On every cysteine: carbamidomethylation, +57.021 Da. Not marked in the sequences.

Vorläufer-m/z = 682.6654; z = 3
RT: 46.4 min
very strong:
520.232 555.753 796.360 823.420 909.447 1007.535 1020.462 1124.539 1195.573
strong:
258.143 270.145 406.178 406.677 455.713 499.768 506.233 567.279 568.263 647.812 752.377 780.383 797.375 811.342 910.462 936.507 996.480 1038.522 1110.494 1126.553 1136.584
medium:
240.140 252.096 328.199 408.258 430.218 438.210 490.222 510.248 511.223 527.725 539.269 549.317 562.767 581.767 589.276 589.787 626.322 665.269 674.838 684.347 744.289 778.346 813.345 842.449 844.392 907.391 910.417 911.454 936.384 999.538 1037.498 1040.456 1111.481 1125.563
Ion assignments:
568.263 y4
752.377 y6 +AI
823.420 y7 +A
936.507 y8 +L
1007.535 y9 +A
1136.584 y10 +E
430.218 b3 +RLC
567.279 b4 +H
811.342 b6 +ED
406.178 b6(2+)
910.417 b7 +V
455.713 b7(2+)
520.232 b8(2+) +E
1110.494 b9 +A
555.753 b9(2+)
647.812 b11(2+) +LA
258.143 y2-18
511.223 b8-18(2+)
Match: RLCHEDVEALAAIYEEK
Match confidence: 99%
Alternatives: none found
Precursor mass error: -7.0 ppm
Intensity explained: 45%
Cleavages seen: 9 of 16
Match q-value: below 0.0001

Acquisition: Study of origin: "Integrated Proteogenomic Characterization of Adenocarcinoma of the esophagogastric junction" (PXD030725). The material is from Homo sapiens. Sample conditions: material: esophagogastric junction tissue. Proteins were cut into peptides with trypsin. The data come from autoflex.